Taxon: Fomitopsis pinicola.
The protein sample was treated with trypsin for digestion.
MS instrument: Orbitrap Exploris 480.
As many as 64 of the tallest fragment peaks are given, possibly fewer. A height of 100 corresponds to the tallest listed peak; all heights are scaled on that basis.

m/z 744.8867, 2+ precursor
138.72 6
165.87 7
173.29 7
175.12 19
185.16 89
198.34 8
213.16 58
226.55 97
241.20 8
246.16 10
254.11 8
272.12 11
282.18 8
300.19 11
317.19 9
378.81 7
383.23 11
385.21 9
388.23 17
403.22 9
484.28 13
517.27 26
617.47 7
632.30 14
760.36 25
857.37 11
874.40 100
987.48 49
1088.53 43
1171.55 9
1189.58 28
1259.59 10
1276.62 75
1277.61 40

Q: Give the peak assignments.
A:
874.40: y8
185.16: a2
1276.62: y12
213.16: b2
987.48: y9
1088.53: y10
1189.58: y11
517.27: y5
760.36: y7
175.12: y1
388.23: y4
632.30: y6
484.28: b5-18
300.19: b3
272.12: EAA internal
857.37: y8-17
383.23: b4-18
246.16: y2
1259.59: y12-17
403.22: LSTT internal
317.19: y3
254.11: EAA-18 internal
282.18: b3-18

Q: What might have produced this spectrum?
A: VLSTTLNQDEAAAR
Match confidence: confident, 99%

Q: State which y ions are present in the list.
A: y1, y2, y3, y4, y5, y6, y7, y8, y9, y10, y11 and y12.

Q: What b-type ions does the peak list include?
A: b2 and b3.

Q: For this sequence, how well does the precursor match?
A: m/z calculated: 744.8863. Resulting error: +0.6 ppm.